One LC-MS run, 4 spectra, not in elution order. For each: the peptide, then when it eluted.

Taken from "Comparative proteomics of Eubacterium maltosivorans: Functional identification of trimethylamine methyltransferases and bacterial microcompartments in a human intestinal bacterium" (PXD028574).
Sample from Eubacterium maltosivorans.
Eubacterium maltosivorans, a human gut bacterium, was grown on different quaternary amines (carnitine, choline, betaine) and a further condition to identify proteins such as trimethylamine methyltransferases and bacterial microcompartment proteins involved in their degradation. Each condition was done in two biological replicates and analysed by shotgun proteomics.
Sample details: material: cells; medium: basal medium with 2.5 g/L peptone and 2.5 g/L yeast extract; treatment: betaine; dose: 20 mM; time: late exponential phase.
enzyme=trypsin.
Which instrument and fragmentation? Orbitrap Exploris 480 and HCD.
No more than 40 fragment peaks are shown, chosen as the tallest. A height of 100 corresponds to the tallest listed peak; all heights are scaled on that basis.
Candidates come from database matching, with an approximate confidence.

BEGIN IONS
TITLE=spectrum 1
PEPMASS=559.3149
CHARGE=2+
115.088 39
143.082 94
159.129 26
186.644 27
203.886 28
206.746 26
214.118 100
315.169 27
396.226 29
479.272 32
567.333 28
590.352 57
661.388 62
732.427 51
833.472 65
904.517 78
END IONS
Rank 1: AAAATAATVAATK (firm)
Marked peaks: b_3+ = 214.118; b_2+ = 143.082; y_10+ = 904.517; y_9+ = 833.472; y_7+ = 661.388; y_6+ = 590.352; y_8+ = 732.427; a_2+ = 115.088; y_11-H2O++ = 479.272; internal-AAAT = 315.169
RT (min): 7.8

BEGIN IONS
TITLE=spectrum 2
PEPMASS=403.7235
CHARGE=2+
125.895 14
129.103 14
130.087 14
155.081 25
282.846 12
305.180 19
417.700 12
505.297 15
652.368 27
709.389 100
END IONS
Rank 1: PGFSIGTK (firm)
Marked peaks: y_7+ = 709.389; y_6+ = 652.368; b_2+ = 155.081; y_3+ = 305.180; y_5+ = 505.297; y_1-NH3+ = 130.087; y_1-H2O+ = 129.103
RT (min): 29.1

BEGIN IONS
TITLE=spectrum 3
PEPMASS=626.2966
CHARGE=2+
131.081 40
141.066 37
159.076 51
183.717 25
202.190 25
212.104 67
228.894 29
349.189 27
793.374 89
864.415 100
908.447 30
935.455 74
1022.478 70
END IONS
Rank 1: GTASAADIDTAMK (firm)
Marked peaks: y_8+ = 864.415; y_7+ = 793.374; y_9+ = 935.455; y_10+ = 1022.478; b_3-H2O+ = 212.104; b_2+ = 159.076; a_2+ = 131.081; b_2-H2O+ = 141.066; y_3+ = 349.189
RT (min): 13.7

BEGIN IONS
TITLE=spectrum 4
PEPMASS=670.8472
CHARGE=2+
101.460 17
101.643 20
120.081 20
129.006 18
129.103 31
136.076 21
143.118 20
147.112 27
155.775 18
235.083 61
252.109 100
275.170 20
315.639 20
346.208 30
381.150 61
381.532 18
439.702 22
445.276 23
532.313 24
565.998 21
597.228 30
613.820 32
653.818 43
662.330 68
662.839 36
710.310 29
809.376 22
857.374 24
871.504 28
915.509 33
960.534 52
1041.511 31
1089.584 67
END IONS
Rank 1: NHESEIVSVAQK (good)
Marked peaks: b_2+ = 252.109; parent-NH3++ = 662.330; y_10+ = 1089.584; b_3+ = 381.150; b_2-NH3+ = 235.083; y_9+ = 960.534; y_11++ = 613.820; y_1-H2O+ = 129.103; b_5+ = 597.228; y_3+ = 346.208; b_6+ = 710.310; y_1+ = 147.112; y_5+ = 532.313; y_4+ = 445.276; b_8-H2O++ = 439.702; b_7+ = 809.376; y_2+ = 275.170
RT (min): 26.5